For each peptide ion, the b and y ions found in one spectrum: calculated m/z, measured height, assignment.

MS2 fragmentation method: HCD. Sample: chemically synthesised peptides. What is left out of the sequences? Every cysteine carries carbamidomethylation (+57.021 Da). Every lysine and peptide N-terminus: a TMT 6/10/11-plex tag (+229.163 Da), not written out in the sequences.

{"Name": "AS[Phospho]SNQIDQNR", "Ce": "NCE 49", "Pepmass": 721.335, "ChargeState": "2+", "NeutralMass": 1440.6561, "peak_mz": [175.1190,289.1619,301.2073,417.2205,468.2057,532.2474,645.3315,669.2806], "h": [73,14,41,100,3,9,6,4], "annotation": ["y1","y2","b1","y3","b2","y4","y5","b4"]}

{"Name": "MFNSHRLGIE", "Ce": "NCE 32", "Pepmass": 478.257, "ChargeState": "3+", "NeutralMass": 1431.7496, "peak_mz": [148.0604,261.1445,361.2107,362.7086,406.2247,423.7101,463.2462,501.7607,508.2791,558.3027,586.8134,622.3220,643.3555,709.3541,724.4100,811.4421,846.4130,925.4850], "h": [50,4,15,9,5,2,5,19,19,6,100,21,28,9,17,8,2,2], "annotation": ["y1","y2","b1","y6²⁺","y7²⁺","b5²⁺","y8²⁺","b6²⁺","b2","b7²⁺","b8²⁺","b3","b9²⁺","b4","y6","y7","b5","y8"]}

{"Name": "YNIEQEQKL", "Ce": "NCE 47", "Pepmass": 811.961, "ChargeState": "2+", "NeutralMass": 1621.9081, "peak_mz": [393.2336,489.3598,507.2765,617.4184,620.3605,746.4610,749.4031,874.5195,877.4617,1003.5621,1006.5043,1134.5629], "h": [68,21,100,12,24,7,31,4,11,2,7,2], "annotation": ["b1","y2","b2","y3","b3","y4","b4","y5","b5","y6","b6","b7"]}

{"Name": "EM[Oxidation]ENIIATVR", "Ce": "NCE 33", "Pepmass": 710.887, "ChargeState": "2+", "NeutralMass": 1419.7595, "peak_mz": [175.1190,274.1874,359.2128,375.2350,446.2722,506.2482,559.3562,635.2908,672.4403,749.3337,786.4832,862.4178,915.5258,975.5018,1046.5389,1062.5612,1147.5867], "h": [100,11,61,8,12,5,9,5,6,15,20,28,13,11,10,4,3], "annotation": ["y1","y2","b1","y3","y4","b2","y5","b3","y6","b4","y7","b5","y8","b6","b7","y9","b8"]}

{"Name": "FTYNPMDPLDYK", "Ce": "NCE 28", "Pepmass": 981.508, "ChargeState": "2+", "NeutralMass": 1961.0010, "peak_mz": [376.2757,377.2386,478.2863,539.3391,604.3151,641.3496,654.3660,755.3926,852.4453,864.5028,979.5298,983.4858,1098.5127,1110.5703,1207.6230,1308.6495,1321.6660,1423.6765,1484.7292,1585.7770,1586.7399], "h": [11,14,12,64,2,16,6,43,2,100,5,6,81,3,26,2,9,24,4,6,3], "annotation": ["y1","b1","b2","y2","y8²⁺","b3","y3","b4","b5","y5","y6","b6","b7","y7","y8","b9","y9","b10","y10","y11","b11"]}

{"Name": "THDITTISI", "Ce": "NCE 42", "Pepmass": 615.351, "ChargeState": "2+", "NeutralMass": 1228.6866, "peak_mz": [110.0706,132.1019,219.1339,331.2179,332.2180,348.6975,399.2214,449.7452,468.2768,583.3038,696.3878,797.4355,898.4832,899.4833], "h": [2,9,17,8,1,24,7,3,16,100,17,9,3,1], "annotation": ["imm H","y1","y2","b1","y3","b4²⁺","b5²⁺","b6²⁺","b2","b3","b4","b5","b6","y8"]}

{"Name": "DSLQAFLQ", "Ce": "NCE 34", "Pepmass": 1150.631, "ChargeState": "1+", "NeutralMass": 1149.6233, "peak_mz": [147.0764,260.1605,345.1971,432.2292,545.3132,673.3718,744.4089,891.4774,1004.5614], "h": [4,3,24,37,44,100,91,63,21], "annotation": ["y1","y2","b1","b2","b3","b4","b5","b6","b7"]}

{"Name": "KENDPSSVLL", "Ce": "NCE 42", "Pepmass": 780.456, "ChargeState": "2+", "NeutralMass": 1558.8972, "peak_mz": [245.1860,521.8003,565.3163,587.4281,608.8323,658.3665,716.4707,830.5136,945.5406,1216.6573], "h": [22,28,94,11,100,17,6,6,44,6], "annotation": ["y2","b5²⁺","b6²⁺","b1","b7²⁺","b8²⁺","b2","b3","b4","b7"]}

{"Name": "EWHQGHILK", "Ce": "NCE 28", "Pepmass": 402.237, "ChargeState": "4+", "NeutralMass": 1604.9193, "peak_mz": [245.1835,301.7256,335.5015,341.6791,354.5521,359.2128,370.2550,373.1962,376.2757,398.7657,405.7084,410.8909,416.5785,434.2192,462.7950,489.3598,502.7486,531.3245,545.2921,559.2906,602.4438,682.3510,810.4096,867.4311], "h": [3,2,16,5,3,14,4,3,92,5,11,4,6,12,8,86,100,5,15,13,7,6,4,6], "annotation": ["y2²⁺","y3²⁺","b6³⁺","b3²⁺","y7³⁺","b1","y4²⁺","b7³⁺","y1","y5²⁺","b4²⁺","b8³⁺","y8³⁺","b5²⁺","y6²⁺","y2","b6²⁺","y7²⁺","b2","b7²⁺","y3","b3","b4","b5"]}

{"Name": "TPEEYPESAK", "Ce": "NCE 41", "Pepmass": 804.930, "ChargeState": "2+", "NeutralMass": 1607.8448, "peak_mz": [331.2179,376.2757,380.7238,447.3128,534.3448,557.3132,663.3875,686.3558,760.4402,849.4192,923.5035,1052.5461,1075.5145,1162.5465,1181.5887,1278.6415], "h": [78,44,4,22,42,20,9,51,100,19,21,6,4,2,5,22], "annotation": ["b1","y1","y5²⁺","y2","y3","b3","y4","b4","y5","b5","y6","y7","b7","b8","y8","y9"]}

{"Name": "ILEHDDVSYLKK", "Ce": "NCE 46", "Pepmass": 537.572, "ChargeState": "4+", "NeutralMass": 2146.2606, "peak_mz": [343.2543,361.7236,367.2704,376.2757,419.2370,423.8125,456.3383,476.7505,505.3441,548.8602,585.3809,598.3943,655.9078,713.4213,722.4398,733.5336,837.4668,952.4937], "h": [52,24,5,28,25,7,52,34,9,23,100,7,7,7,3,5,2,4], "annotation": ["b1","b4²⁺","y2²⁺","y1","b5²⁺","y3²⁺","b2","b6²⁺","y4²⁺","y5²⁺","b3","y6²⁺","y7²⁺","y8²⁺","b4","y2","b5","b6"]}